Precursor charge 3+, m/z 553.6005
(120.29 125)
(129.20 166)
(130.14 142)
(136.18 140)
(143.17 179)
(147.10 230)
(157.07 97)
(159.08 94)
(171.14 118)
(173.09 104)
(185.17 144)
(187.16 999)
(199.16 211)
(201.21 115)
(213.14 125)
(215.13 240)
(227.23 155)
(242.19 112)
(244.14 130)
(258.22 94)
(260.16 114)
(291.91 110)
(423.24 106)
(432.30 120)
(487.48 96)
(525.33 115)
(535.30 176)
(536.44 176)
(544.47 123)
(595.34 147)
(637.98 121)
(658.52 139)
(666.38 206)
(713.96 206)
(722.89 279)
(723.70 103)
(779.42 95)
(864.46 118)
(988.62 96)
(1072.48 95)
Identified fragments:
129.20  y1-H2O
147.10  y1
187.16  a2
215.13  b2
242.19  y2-H2O
244.14  y4(2+)
260.16  y2
487.48  y4
658.52  y12(2+)
713.96  y13-H2O(2+)
722.89  y13(2+)
988.62  y9
Rank 1: DVESCHDMAALNILK (confidence 99%)
Mods: none
Bond coverage: 6 of 14
Protein's organism: Homo sapiens
Observed mass: 1657.780 Da
Residues whose order the peaks leave open: D1-V2, S4-H6, D7-L11, N12-I13

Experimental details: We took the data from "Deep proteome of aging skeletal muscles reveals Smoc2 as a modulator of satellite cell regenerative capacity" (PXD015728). The sample under study is from Homo sapiens. Protease used: trypsin. Source instrument: Orbitrap Fusion Lumos. Fragment tolerance: 0.5 m/z.